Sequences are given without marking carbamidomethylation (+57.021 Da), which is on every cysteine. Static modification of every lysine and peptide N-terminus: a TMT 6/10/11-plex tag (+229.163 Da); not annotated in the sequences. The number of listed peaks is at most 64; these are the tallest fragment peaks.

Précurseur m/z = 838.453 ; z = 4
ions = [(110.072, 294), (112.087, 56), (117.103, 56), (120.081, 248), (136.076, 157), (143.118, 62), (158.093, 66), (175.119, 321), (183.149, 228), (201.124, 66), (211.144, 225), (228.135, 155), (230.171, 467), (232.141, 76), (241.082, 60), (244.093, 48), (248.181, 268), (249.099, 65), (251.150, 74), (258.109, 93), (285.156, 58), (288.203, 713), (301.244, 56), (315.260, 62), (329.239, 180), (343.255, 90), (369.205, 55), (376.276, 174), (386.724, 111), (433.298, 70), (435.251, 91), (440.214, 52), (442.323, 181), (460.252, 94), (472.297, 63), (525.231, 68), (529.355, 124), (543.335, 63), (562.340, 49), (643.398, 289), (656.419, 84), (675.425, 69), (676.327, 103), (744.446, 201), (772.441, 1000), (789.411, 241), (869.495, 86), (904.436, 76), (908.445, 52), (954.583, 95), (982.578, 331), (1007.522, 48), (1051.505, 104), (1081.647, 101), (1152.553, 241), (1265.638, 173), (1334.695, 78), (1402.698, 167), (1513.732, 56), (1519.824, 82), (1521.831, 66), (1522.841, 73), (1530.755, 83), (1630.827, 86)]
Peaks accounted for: {"175.119": "y1 +R", "288.203": "y2 +L", "460.252": "y4 +GD", "676.327": "y6 +SE", "789.411": "y7 +I", "904.436": "y8 +D", "1051.505": "y9 +F", "1152.553": "y10 +T", "1265.638": "y11 +L", "1402.698": "y12 +H", "1530.755": "y13 +Q", "329.239": "b1 +V", "442.323": "b2 +L", "529.355": "b3 +S", "643.398": "b4 +N", "772.441": "b5 +E", "869.495": "b6 +P", "982.578": "b7 +L", "1081.647": "b8 +V", "158.093": "y1-NH3", "1513.732": "y13-NH3", "301.244": "a1", "744.446": "a5", "954.583": "a7", "183.149": "internal-PL-CO", "201.124": "internal-LS", "211.144": "internal-PL", "228.135": "internal-VQ", "244.093": "internal-NE", "251.150": "internal-HL", "258.109": "internal-QE", "285.156": "internal-GGIG", "110.072": "immonium H", "112.087": "immonium R-NH3", "120.081": "immonium F", "230.171": "whole tag"}
ID: VLSNEPLVQEGGIGVVQHLTFDISEGDLR (confidence 0.99)
Chemical formula: C145[13C]4H241N38[15N]O48; Calculated monoisotopic mass: 3349.7721 Da; Explained intensity: 75%; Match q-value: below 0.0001; From protein: Ferredoxin--NADP reductase (Synpcc7942_0978, Q31PL1); Location: 126-154; Precursor neutral mass: 3349.783 Da; Residues the ladder does not order: Q9-V16, S24-E25, G26-D27

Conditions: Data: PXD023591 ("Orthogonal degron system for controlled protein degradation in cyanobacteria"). Source organism: Synechococcus elongatus PCC 7942 = FACHB-805. Experimental condition: strain: PCC 7942; method: TMT labelling, nanoLC-MS/MS Q Exactive HF-X, HCD DDA; mixed conditions: uninduced, 2 h induced, 4 h induced degron system (3 replicates each). Proteins were proteolysed with trypsin.